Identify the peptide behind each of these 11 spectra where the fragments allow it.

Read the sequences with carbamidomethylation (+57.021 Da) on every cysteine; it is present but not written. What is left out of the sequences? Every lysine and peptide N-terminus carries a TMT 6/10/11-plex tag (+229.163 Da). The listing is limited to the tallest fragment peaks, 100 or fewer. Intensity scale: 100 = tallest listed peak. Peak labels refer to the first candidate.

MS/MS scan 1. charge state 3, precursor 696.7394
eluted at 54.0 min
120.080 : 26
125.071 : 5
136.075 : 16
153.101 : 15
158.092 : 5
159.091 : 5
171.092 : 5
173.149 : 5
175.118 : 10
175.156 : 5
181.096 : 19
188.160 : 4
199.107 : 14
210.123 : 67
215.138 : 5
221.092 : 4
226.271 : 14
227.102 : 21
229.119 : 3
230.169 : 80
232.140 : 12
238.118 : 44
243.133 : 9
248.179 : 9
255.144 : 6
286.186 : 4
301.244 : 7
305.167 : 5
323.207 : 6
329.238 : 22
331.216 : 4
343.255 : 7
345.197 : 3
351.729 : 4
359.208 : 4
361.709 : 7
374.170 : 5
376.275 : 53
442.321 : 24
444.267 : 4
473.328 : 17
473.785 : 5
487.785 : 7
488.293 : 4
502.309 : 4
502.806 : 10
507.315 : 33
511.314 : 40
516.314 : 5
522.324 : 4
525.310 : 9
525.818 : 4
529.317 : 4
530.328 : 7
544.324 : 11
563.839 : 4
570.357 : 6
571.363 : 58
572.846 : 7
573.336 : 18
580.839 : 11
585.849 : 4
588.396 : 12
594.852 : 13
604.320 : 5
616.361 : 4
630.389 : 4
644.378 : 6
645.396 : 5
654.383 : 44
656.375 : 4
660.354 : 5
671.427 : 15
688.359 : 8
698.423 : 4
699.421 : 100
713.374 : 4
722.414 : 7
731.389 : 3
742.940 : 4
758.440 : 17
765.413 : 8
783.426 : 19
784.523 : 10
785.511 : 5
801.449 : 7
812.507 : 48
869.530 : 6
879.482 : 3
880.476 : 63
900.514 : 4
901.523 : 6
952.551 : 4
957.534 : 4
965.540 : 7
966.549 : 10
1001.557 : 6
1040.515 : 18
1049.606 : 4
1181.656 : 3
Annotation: y1 (175.118), y2 (232.140), y3++ (181.096), y5 (573.336), y6 (688.359), y7 (801.449), y8 (900.514), y9 (1001.557), b1 (359.208), b4++ (444.267), b5++ (487.785), b6++ (544.324), b7++ (594.852), b8++ (644.378), b10++ (758.440), b14++ (957.534), y1-NH3 (158.092), y4-NH3++ (229.119), y7-H2O (783.426), b4-H2O (869.530), b7-H2O++ (585.849), a1 (331.216), whole tag (230.169)
Best match: EKGNSLTVLDVLEGR
Match probability: 90%
Competing matches: none
Stretches of unproven order: K2-N4, V11-L12

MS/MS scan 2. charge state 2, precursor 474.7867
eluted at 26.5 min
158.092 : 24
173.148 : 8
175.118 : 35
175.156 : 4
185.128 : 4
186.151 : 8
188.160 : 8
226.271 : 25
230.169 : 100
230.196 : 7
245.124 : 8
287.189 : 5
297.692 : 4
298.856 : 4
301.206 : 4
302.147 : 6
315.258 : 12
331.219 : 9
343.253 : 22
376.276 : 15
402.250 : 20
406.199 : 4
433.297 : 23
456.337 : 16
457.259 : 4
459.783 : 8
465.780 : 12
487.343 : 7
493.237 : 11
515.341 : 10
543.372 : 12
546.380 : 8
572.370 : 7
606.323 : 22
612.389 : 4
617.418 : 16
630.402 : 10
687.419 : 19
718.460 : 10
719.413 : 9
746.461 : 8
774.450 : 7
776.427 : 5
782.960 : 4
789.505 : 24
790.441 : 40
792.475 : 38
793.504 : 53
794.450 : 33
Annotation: y1 (175.118), y4 (406.199), y5 (493.237), y6 (606.323), b1 (343.253), b2 (456.337), b3 (543.372), b4 (630.402), b5 (687.419), b6 (774.450), y1-NH3 (158.092), y2-NH3 (245.124), y3-NH3 (302.147), b4-H2O (612.389), a1 (315.258), a6 (746.461), parent-H2O++ (465.780), whole tag (230.169)
Best match: LLSSGSR
Match probability: 50%
Competing matches: ILSSGSR, 50%
I/L variants: identical fragment masses.

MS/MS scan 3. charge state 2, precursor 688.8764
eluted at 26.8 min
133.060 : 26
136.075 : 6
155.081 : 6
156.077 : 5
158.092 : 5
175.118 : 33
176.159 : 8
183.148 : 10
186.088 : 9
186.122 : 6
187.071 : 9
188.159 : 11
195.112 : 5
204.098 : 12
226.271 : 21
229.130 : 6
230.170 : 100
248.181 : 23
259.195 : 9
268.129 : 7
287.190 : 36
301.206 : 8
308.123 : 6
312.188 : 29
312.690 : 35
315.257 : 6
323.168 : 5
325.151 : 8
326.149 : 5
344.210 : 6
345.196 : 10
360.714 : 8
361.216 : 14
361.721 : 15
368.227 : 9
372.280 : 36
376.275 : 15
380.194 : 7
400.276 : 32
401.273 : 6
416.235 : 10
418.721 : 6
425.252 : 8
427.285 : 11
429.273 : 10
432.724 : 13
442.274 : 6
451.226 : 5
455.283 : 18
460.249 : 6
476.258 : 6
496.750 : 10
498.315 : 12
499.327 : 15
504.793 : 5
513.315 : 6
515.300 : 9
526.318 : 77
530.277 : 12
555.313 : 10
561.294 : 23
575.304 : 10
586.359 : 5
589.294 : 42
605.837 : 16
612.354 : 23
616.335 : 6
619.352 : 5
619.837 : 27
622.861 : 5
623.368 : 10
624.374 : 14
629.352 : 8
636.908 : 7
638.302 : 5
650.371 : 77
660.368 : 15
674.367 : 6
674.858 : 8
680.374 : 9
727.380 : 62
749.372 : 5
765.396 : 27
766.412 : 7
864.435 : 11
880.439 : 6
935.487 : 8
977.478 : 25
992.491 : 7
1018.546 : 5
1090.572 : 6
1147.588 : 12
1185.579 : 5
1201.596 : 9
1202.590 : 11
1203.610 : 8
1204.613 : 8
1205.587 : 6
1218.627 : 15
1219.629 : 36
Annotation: y1 (175.118), y4 (442.274), y5 (513.315), y6 (650.371), y7 (765.396), y8 (880.439), y9 (977.478), y10 (1090.572), b1 (287.190), b2 (400.276), b4 (612.354), b5 (727.380), b6 (864.435), b6++ (432.724), b7 (935.487), b8 (992.491), b8++ (496.750), y1-NH3 (158.092), y3-NH3 (368.227), y4-NH3 (425.252), a1 (259.195), a2 (372.280), parent-NH3++ (680.374), whole tag (230.170)
Best match: GLPDDHAGPIR
Match probability: 99%
Competing matches: none
Stretches of unproven order: P9-I10

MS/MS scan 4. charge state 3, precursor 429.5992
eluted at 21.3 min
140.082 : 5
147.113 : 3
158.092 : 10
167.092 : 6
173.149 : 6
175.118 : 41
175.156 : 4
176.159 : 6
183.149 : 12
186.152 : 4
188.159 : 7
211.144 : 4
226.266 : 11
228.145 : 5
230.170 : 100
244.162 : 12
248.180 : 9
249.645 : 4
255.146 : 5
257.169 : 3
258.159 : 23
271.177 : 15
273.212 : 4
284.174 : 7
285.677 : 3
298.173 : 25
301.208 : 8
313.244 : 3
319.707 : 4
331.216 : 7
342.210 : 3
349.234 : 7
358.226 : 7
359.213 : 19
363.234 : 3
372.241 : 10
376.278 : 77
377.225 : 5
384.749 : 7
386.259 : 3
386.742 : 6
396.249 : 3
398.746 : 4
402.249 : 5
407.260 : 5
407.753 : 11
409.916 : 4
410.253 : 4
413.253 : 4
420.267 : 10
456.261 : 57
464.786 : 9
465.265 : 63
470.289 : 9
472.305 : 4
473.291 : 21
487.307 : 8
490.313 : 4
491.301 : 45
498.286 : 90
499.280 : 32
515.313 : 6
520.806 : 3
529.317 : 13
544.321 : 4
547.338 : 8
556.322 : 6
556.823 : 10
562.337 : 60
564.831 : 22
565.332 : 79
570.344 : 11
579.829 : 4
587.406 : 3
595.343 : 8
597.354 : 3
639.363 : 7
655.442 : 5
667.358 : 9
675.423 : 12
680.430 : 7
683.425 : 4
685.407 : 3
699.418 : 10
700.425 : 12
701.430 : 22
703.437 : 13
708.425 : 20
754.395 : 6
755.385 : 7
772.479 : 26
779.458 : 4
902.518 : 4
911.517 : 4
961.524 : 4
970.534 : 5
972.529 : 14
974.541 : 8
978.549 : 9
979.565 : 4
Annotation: y1 (376.278), y2 (491.301), y3 (562.337), y4 (675.423), y5 (772.479), y5++ (386.742), y6++ (464.786), b1 (359.213), b2 (515.313), b2++ (258.159), b4++ (363.234), b5++ (398.746), b6 (911.517), b6++ (456.261), y2-H2O (473.291), y3-H2O (544.321), b2-NH3 (498.286), b2-NH3++ (249.645), b3-NH3 (595.343), b3-NH3++ (298.173), b4-NH3 (708.425), b5-NH3 (779.458), a1 (331.216), whole tag (230.170)
Best match: ERPLADK
Match probability: 99%
Competing matches: none
Stretches of unproven order: none

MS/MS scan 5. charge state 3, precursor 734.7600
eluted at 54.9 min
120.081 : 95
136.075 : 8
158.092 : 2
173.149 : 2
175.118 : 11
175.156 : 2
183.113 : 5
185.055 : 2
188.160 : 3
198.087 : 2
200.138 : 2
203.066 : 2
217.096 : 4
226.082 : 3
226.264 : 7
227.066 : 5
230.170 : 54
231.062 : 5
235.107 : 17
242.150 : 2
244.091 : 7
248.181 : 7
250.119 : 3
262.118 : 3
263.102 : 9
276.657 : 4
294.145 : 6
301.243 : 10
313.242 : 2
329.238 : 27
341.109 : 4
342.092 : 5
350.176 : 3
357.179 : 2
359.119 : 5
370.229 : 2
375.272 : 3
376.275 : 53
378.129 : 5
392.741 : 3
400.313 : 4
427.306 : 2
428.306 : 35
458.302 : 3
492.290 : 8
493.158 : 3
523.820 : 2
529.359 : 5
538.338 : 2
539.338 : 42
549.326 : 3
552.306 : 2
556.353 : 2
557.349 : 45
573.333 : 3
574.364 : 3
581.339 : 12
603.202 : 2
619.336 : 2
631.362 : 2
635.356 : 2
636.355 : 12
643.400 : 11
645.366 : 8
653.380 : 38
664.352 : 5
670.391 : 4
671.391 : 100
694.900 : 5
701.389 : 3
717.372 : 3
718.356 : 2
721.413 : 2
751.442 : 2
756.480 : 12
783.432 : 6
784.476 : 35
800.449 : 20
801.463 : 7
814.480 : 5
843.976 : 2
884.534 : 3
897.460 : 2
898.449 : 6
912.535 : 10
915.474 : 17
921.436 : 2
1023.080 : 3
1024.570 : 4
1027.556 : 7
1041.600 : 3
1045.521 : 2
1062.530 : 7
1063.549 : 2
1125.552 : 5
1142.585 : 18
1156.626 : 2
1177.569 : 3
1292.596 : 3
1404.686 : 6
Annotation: y1 (175.118), y5 (573.333), y6 (701.389), y7 (814.480), y9 (1041.600), y10 (1156.626), b4++ (458.302), b5++ (523.820), b6++ (581.339), b7++ (645.366), b8++ (694.900), b9++ (751.442), b11++ (843.976), y1-NH3 (158.092), y9-NH3 (1024.570), b7-H2O++ (636.355), whole tag (230.170)
Best match: KLSQMDQVIQGLVER
Match probability: 90%
Competing matches: none
Stretches of unproven order: K1-Q4, L12-E14

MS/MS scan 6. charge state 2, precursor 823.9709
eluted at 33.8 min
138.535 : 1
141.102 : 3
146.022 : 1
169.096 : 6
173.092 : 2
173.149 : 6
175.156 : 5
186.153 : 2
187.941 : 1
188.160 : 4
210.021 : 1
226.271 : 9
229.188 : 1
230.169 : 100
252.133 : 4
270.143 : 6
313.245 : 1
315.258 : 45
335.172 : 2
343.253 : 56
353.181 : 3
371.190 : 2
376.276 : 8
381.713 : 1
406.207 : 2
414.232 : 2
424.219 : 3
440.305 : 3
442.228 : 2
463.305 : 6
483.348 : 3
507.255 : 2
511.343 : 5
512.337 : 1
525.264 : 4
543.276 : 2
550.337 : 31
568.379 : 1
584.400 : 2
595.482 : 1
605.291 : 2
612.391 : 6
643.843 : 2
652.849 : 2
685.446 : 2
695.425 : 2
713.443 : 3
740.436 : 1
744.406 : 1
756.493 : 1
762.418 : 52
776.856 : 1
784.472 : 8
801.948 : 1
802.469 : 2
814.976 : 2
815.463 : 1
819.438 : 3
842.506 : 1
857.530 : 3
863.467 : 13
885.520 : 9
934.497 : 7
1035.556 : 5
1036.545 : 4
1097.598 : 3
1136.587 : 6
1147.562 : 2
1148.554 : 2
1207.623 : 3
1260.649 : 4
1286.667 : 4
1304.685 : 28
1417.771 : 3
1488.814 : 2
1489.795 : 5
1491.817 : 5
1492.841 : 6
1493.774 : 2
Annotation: y1 (376.276), y2 (463.305), y3 (550.337), y5 (762.418), y6 (863.467), y7 (934.497), y8 (1035.556), y9 (1136.587), y10 (1207.623), y11 (1304.685), y11++ (652.849), b1 (343.253), b2 (440.305), b3 (511.343), b4 (612.391), b5 (713.443), b6 (784.472), b7 (885.520), b9 (1097.598), y5-H2O (744.406), y11-H2O (1286.667), y11-H2O++ (643.843), b5-H2O (695.425), a1 (315.258), a3 (483.348), a5 (685.446), a7 (857.530), parent-H2O++ (814.976), parent-NH3++ (815.463), internal PA-CO (141.102), internal PA (169.096), internal AT (173.092), internal PAT-H2O (252.133), internal PAT (270.143), internal PATT (371.190), internal PATTA (442.228), internal PATTAT (543.276), whole tag (230.169)
Best match: LPATTATPDSSK
Match probability: 99%
Competing matches: none
Stretches of unproven order: P8-D9

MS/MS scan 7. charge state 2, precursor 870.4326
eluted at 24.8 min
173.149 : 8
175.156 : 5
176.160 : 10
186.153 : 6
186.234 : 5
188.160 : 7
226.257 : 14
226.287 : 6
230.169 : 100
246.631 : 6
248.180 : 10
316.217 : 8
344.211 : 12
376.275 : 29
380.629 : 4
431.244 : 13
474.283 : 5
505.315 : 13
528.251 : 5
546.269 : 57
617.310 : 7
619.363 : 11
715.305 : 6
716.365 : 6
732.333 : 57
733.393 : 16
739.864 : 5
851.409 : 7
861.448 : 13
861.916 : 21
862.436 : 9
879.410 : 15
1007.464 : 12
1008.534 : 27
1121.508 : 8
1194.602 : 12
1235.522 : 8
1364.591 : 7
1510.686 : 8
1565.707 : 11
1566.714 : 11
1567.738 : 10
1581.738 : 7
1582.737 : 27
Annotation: y1 (376.275), y2 (505.315), y3 (619.363), y4 (733.393), y5 (861.448), y6 (1008.534), y8 (1194.602), b1 (344.211), b2 (431.244), b3 (546.269), b4 (617.310), b5 (732.333), b6 (879.410), b7 (1007.464), b8 (1121.508), b10 (1364.591), y4-NH3 (716.365), b5-NH3 (715.305), a1 (316.217), a6 (851.409), parent-NH3++ (861.916), whole tag (230.169)
Best match: NSDADFQNNEK
Match probability: 99%
Competing matches: none
Stretches of unproven order: none

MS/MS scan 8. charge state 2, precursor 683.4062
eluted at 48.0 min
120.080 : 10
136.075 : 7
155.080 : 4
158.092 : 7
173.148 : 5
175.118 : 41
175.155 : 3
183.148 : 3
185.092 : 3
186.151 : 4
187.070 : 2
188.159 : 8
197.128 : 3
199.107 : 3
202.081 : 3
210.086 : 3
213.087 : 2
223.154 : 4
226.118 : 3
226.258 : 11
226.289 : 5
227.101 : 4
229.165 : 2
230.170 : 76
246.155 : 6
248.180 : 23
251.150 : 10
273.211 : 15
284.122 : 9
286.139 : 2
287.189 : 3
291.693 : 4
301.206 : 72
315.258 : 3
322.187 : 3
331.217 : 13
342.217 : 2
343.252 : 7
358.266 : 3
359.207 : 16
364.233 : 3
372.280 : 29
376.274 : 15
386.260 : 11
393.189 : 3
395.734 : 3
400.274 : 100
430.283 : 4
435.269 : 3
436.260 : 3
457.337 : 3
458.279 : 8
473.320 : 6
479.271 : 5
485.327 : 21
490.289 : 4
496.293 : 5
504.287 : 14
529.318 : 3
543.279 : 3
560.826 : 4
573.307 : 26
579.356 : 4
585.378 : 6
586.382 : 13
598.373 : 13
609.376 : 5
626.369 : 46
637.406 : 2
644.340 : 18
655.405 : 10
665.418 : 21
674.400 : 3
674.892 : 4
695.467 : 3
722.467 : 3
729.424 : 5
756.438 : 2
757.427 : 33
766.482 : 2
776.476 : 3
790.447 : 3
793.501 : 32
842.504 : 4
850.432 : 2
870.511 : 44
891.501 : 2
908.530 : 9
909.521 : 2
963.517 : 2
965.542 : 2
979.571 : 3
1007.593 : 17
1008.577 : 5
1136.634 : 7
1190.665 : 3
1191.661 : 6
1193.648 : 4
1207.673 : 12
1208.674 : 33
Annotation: y1 (175.118), y2 (246.155), y4 (496.293), y5 (609.376), y6 (722.467), y7 (793.501), y8 (908.530), y9 (1007.593), b1 (359.207), b2 (458.279), b3 (573.307), b4 (644.340), b5 (757.427), b6 (870.511), b7++ (504.287), b8++ (560.826), y1-NH3 (158.092), y3-NH3 (342.217), y4-NH3 (479.271), y7-NH3 (776.476), y8-NH3 (891.501), a1 (331.217), a2 (430.283), parent-H2O++ (674.400), parent-NH3++ (674.892), internal VDA (286.139), internal HLA (322.187), internal LLH (364.233), internal ALLH (435.269), whole tag (230.170)
Best match: EVDALLHLAR
Match probability: 99%
Competing matches: none
Stretches of unproven order: none

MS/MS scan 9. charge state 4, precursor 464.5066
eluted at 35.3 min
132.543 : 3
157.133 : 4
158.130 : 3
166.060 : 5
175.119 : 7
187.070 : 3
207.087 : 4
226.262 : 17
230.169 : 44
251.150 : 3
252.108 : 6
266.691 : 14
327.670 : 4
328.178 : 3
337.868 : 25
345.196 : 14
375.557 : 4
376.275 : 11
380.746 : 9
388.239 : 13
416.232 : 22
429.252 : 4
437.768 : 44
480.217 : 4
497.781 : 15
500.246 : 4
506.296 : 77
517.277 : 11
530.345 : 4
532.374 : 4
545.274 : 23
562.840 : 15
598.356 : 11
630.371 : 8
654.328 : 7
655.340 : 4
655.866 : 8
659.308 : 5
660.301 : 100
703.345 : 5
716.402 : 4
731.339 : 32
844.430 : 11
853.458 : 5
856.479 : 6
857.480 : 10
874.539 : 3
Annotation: y1 (376.275), y2 (532.374), y2++ (266.691), y4++ (380.746), y5++ (437.768), y6++ (506.296), y6+++ (337.868), y7++ (562.840), y7+++ (375.557), y8++ (598.356), y9++ (655.866), b1 (345.196), b2 (416.232), b3 (545.274), b4 (660.301), b5 (731.339), b6 (844.430), y3-NH3 (630.371), y5-NH3++ (429.252), y6-NH3++ (497.781), a2 (388.239), a3 (517.277), a5 (703.345), internal DA (187.070), internal LH (251.150), internal HN (252.108), internal HNLD (480.217), whole tag (230.169)
Best match: DAEDALHNLDRK
Match probability: 99%
Competing matches: none
Stretches of unproven order: L9-D10

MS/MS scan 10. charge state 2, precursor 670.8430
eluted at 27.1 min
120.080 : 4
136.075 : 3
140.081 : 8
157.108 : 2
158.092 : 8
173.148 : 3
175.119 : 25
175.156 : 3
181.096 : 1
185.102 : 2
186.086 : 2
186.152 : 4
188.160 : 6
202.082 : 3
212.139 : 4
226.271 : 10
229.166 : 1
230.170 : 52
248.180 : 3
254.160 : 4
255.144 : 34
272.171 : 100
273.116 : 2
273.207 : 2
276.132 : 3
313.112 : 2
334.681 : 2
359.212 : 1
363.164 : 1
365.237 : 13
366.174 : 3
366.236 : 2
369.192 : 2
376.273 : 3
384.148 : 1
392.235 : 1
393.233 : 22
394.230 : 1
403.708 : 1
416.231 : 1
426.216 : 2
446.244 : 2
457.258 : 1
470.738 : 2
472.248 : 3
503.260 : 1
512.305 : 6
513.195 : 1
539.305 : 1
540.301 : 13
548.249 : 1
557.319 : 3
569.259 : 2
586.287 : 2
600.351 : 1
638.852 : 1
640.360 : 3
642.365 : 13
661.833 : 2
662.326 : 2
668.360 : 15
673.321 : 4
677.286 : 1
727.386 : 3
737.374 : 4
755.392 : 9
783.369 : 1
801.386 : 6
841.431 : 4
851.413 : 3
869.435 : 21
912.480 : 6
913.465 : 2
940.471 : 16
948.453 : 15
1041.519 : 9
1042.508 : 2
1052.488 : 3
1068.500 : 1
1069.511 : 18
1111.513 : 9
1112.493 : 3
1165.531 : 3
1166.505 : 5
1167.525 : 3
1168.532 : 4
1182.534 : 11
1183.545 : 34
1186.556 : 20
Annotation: y1 (175.119), y2 (272.171), y4 (472.248), y5 (586.287), y6 (673.321), y7 (801.386), y8 (948.453), b1 (393.233), b2 (540.301), b3 (668.360), b4 (755.392), b5 (869.435), b6 (940.471), b7 (1069.511), y1-H2O (157.108), y1-NH3 (158.092), y2-H2O (254.160), y2-NH3 (255.144), y7-H2O (783.369), b4-H2O (737.374), b7-NH3 (1052.488), a1 (365.237), a2 (512.305), a3 (640.360), a6 (912.480), a7 (1041.519), parent-H2O++ (661.833), parent-NH3++ (662.326), internal NA (186.086), internal SN (202.082), internal FQ (276.132), internal FQS (363.164), immonium F (120.080), immonium Y (136.075), whole tag (230.170)
Best match: YFQSNAEPR
Match probability: 99%
Competing matches: none
Stretches of unproven order: none

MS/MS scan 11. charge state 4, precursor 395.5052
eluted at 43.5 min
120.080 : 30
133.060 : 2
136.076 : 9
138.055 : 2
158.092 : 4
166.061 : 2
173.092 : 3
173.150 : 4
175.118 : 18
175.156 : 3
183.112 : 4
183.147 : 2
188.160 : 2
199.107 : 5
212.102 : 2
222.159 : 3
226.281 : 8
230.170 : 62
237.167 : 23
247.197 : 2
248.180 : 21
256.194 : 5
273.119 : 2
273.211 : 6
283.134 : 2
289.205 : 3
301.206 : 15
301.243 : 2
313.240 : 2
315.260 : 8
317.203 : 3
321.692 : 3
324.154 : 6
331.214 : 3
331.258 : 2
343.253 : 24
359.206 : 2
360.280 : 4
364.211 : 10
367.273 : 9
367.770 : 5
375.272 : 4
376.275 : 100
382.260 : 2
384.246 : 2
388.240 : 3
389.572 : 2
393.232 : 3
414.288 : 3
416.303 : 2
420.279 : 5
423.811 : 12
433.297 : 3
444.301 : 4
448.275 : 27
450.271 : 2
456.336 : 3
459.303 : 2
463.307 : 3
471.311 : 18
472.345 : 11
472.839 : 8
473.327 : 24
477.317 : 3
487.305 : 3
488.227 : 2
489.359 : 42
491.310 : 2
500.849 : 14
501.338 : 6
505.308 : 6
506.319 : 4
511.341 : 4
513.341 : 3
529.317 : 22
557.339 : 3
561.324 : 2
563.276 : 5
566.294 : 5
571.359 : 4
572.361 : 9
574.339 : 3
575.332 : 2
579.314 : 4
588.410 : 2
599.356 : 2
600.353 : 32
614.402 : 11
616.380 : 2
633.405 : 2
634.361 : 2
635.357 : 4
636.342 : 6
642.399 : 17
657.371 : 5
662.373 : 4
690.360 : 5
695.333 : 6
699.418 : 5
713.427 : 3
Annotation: y1 (376.275), y2++ (367.273), y3++ (423.811), y5++ (500.849), b1 (301.206), b2 (448.275), b3 (579.314), b4 (636.342), a1 (273.211), a2 (420.279), immonium F (120.080), whole tag (230.170)
Best match: AFMGPLKK
Match probability: 99%
Competing matches: none
Stretches of unproven order: none

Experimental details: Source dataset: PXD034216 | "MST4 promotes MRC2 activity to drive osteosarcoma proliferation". Species: Homo sapiens. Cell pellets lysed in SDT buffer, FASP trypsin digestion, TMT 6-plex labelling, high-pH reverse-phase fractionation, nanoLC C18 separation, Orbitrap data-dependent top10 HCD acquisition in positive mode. The sample: strain: SaOS-2; material: osteosarcoma cells; tmt mix: MST4 overexpression and empty vector control, three replicates each. The digest was prepared with trypsin. Fragmentation by HCD; spectra measured on Orbitrap Fusion.